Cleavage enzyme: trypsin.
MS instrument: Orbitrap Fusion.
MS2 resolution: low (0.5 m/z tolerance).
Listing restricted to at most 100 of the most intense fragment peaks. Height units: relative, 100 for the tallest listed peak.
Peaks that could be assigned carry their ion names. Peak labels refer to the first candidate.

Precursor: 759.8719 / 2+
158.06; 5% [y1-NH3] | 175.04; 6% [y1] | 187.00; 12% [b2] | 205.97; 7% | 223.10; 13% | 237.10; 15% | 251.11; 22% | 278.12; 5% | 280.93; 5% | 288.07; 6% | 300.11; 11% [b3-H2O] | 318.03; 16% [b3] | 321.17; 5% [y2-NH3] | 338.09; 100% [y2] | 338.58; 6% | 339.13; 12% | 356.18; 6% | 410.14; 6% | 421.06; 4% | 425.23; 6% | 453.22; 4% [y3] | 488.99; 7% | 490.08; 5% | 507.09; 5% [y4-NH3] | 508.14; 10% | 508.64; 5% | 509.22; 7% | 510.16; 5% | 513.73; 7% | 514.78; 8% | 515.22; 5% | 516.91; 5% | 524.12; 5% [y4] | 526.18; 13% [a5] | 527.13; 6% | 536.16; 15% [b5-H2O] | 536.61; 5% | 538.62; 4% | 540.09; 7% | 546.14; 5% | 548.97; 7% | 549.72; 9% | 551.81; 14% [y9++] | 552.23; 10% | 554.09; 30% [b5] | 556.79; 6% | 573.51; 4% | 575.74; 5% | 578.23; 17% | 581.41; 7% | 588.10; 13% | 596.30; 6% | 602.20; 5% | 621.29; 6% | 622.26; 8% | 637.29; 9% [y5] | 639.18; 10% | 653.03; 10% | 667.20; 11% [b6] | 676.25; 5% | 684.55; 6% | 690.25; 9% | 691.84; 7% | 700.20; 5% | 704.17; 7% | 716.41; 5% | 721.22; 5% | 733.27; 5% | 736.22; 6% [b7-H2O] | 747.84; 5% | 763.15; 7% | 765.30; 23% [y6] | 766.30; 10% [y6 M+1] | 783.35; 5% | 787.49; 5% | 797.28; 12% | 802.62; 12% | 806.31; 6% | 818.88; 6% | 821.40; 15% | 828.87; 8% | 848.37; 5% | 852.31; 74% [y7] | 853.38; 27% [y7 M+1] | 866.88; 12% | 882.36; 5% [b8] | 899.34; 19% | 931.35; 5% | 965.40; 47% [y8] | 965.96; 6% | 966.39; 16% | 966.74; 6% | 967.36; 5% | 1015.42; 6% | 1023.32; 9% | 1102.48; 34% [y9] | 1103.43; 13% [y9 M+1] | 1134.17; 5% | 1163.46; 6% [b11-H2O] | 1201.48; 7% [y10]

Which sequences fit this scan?
  EGMVHISQIADYR [high, 99%]